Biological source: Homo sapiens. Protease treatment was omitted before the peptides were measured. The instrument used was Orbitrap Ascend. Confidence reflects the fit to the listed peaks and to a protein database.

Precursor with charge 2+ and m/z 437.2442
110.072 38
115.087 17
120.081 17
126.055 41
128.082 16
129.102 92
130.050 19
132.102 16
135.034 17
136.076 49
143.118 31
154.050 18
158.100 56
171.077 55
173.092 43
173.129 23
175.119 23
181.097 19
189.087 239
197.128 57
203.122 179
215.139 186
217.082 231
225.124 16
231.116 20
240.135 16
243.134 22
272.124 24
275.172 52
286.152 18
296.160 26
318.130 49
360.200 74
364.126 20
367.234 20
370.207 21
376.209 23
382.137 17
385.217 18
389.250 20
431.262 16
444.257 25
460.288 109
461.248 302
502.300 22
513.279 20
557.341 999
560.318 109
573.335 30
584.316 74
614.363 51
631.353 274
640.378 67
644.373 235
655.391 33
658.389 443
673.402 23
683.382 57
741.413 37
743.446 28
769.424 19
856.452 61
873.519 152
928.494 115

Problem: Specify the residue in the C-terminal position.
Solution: Arginine (R).

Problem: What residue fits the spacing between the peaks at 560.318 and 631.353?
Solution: Gap: 71.035 | Match: alanine (A) | Residue mass: 71.037

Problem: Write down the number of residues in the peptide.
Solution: A total of 9 residues.

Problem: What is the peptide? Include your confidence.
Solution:
1) EIAVTGAGR | almost certain

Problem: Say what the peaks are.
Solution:
175.12,y(1)
360.20,y(4)
461.25,y(5)
560.32,y(6)
631.35,y(7)
243.13,b(2)
286.15,y(3)-NH3
225.12,b(2)-H2O
296.16,b(3)-H2O
215.14,a(2)

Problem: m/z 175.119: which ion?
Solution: The annotation at m/z 175.119 is y(1), which stands for the last residue (R), charge 1+.

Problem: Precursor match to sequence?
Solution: m/z (calc) = 437.2431; error = +2.6 ppm.